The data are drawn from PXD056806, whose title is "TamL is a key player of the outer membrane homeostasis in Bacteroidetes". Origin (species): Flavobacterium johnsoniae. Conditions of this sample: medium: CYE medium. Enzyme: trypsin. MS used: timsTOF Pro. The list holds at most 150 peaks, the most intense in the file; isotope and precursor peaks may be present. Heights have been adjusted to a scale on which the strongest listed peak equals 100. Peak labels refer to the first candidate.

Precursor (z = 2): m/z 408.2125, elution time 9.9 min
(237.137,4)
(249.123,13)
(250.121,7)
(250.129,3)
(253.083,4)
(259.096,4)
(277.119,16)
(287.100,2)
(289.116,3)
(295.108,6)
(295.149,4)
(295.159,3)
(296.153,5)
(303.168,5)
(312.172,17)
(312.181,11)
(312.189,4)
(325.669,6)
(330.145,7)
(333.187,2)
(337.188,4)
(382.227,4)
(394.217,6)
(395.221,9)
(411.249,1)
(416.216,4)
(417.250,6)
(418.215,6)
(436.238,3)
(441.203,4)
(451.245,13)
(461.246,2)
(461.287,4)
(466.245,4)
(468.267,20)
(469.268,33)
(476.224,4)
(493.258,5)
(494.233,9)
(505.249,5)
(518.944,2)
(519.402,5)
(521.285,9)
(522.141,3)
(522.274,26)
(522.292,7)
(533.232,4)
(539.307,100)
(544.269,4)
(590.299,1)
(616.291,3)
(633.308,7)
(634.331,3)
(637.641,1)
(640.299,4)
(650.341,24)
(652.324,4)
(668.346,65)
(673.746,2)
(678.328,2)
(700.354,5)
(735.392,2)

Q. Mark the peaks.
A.
539.307,y5
668.346,y6
522.274,y5-NH3
650.341,y6-H2O
468.267,y4
277.119,b2
451.245,y4-NH3
249.123,a2
312.181,y2
330.145,b3-H2O
394.217,y3-NH3
325.669,y6-H2O 2+
237.137,internal-VH
295.149,y2-NH3
250.129,a2 iso1
411.249,y3

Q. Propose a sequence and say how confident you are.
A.
* FEAGVHR - confident

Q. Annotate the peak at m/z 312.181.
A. m/z 312.181 is assigned as y2, that is, the last 2 residues (HR), charge 1+.